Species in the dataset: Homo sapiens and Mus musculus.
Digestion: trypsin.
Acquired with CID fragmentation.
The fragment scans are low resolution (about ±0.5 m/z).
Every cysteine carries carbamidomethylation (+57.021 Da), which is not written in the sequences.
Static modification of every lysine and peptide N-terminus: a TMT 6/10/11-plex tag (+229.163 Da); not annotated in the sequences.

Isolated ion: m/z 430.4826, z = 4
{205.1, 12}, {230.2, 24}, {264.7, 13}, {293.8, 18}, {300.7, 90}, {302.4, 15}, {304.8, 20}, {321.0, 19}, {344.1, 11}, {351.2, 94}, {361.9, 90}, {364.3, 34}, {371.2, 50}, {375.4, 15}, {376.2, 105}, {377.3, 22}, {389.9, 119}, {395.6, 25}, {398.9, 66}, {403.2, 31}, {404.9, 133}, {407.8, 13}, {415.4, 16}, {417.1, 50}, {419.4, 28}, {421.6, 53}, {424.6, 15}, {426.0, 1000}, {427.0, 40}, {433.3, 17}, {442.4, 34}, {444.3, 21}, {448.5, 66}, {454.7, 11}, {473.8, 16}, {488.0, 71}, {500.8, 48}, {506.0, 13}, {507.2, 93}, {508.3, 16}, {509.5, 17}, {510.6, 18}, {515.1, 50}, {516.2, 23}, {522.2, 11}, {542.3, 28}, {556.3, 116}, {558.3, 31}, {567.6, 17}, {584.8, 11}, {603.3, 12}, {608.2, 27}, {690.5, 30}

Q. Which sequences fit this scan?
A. RAEDLCHTMK (prob. 98%)

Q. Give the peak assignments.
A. 426.0 is precursor-H2O(4+), 404.9 is b8(3+), 556.3 is b7(2+), 376.2 is y1, 351.2 is b4(2+), 507.2 is y2, 608.2 is y3, 377.3 is y1 iso1, 508.3 is y2 iso1

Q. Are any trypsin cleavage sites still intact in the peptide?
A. 1 left uncut: after R1.

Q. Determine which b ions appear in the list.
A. b4, b7 and b8.

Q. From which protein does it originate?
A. Leucine zipper protein 1 (Luzp1, Q8R4U7, Mus musculus), residues 84 to 93.